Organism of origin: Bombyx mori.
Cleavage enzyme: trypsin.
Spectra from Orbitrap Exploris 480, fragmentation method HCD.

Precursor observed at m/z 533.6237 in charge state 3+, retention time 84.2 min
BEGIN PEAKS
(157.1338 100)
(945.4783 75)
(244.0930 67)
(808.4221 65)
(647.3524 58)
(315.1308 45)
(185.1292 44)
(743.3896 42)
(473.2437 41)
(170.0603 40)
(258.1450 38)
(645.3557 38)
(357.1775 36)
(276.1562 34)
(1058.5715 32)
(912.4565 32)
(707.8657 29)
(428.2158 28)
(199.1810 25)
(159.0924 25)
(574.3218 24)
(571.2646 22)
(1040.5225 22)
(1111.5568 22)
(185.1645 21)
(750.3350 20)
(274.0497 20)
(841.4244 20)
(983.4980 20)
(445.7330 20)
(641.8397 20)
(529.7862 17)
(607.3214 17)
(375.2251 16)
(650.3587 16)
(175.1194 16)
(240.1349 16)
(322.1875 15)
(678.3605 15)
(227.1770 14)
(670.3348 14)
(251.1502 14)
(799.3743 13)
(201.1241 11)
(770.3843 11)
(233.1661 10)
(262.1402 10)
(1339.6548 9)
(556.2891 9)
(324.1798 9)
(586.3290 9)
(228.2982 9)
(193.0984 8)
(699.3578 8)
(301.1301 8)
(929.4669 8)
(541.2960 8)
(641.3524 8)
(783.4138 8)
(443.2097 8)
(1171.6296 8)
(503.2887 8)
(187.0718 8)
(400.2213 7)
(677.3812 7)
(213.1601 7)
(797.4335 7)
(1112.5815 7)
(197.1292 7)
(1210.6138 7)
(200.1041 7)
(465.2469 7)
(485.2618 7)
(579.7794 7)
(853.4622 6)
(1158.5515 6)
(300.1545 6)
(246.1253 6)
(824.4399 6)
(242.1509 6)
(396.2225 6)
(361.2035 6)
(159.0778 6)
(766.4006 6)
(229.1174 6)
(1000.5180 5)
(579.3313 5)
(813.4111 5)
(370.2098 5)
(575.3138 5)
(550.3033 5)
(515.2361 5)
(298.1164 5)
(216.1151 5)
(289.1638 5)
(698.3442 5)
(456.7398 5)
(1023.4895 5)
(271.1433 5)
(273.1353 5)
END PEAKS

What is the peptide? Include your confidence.
#1 LADQLLHYAAQVEK (0.99)

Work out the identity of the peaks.
157.1338 [a2]; 159.0778 [int. AD-CO]; 185.1292 [b2]; 187.0718 [int. AD]; 199.1810 [int. LL-CO]; 200.1041 [int. AQ]; 201.1241 [int. VE-CO]; 227.1770 [int. LL]; 229.1174 [int. VE]; 242.1509 [int. QL]; 244.0930 [int. DQ]; 251.1502 [int. LH]; 258.1450 [y2-H2O]; 271.1433 [int. AAQ]; 273.1353 [int. HY-CO]; 276.1562 [y2]; 300.1545 [b3]; 301.1301 [int. HY]; 315.1308 [int. ADQ]; 357.1775 [int. DQL]; 370.2098 [int. AAQV]; 375.2251 [y3]; 396.2225 [b7(2+)]; 400.2213 [a4]; 428.2158 [b4]; 473.2437 [y8(2+)]; 503.2887 [y4]; 529.7862 [y9(2+)]; 541.2960 [b5]; 574.3218 [y5]; 586.3290 [y10(2+)]; 641.3524 [y11-H2O(2+)]; 641.8397 [y11-NH3(2+)]; 645.3557 [y6]; 650.3587 [y11(2+)]; 699.3578 [y12-NH3(2+)]; 707.8657 [y12(2+)]; 743.3896 [y13(2+)]; 808.4221 [y7]; 945.4783 [y8]; 1058.5715 [y9]

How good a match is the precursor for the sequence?
Using the theoretical m/z of 533.6227, one obtains an error of +1.8 ppm.

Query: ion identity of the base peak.
m/z 157.1338 is a2: the first 2 residues (LA), charge 1+, minus CO.

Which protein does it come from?
Vinculin (A0A8R2M8N6), residues 547 to 560.

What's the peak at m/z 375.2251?
You are looking at y3 at m/z 375.2251, which corresponds to the last 3 residues (VEK), charge 1+.